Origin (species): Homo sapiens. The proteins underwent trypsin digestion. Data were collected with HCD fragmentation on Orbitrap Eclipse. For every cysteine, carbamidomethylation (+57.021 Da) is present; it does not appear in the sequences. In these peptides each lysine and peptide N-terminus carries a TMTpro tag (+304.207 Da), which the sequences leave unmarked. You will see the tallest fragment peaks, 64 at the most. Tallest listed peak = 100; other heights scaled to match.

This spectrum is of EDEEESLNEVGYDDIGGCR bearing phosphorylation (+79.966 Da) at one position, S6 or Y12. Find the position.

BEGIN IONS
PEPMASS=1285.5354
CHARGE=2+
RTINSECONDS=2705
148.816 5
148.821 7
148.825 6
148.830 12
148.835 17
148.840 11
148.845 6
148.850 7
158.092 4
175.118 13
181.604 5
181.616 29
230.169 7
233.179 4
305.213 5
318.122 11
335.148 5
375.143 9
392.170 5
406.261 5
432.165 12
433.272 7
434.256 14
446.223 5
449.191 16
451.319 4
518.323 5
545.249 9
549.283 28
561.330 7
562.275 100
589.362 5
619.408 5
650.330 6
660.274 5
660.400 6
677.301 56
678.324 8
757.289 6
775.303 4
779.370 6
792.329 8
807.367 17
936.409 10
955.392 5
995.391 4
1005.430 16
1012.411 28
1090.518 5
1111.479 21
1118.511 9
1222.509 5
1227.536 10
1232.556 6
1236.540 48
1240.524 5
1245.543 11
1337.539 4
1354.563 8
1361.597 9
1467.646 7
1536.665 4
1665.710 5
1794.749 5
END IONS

Answer: S6 (EDEEES[+79.9663]LNEVGYDDIGGCR). Agreement with y9 at 1012.411, y10 at 1111.479 and y12 at 1354.563 is found for S6 but not for Y12.

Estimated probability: 0.99
Peak assignments: 562.275 [y5]; 677.301 [y6]; 1236.540 [precursor-H3PO4++]; 549.283 [b2]; 1012.411 [y9]; 1111.479 [y10]; 807.367 [b4]; 449.191 [y4]; 1005.430 [b6-H3PO4]; 434.256 [b1]; 175.118 [y1]; 432.165 [y4-NH3]; 318.122 [y2-NH3]; 936.409 [b5]; 545.249 [y5-NH3]; 1118.511 [b7-H3PO4]; 1361.597 [b9-H3PO4]; 375.143 [y3-NH3]; 678.324 [b3]; 1354.563 [y12]; 792.329 [y7]; 1467.646 [y13]; 650.330 [a3]; 779.370 [a4]; 1232.556 [b8-H3PO4]; 1665.710 [y15-H3PO4]; 660.274 [y6-NH3]; 1222.509 [y11-H2O]; 1240.524 [y11]; 305.213 [cleaved tag]; 406.261 [a1]; 955.392 [y8]; 335.148 [y2]; 392.170 [y3]; 1794.749 [y16-H3PO4]; 1337.539 [y12-NH3]; 1536.665 [y14-H3PO4]; 995.391 [y9-NH3]; 775.303 [y7-NH3]; 158.092 [y1-NH3]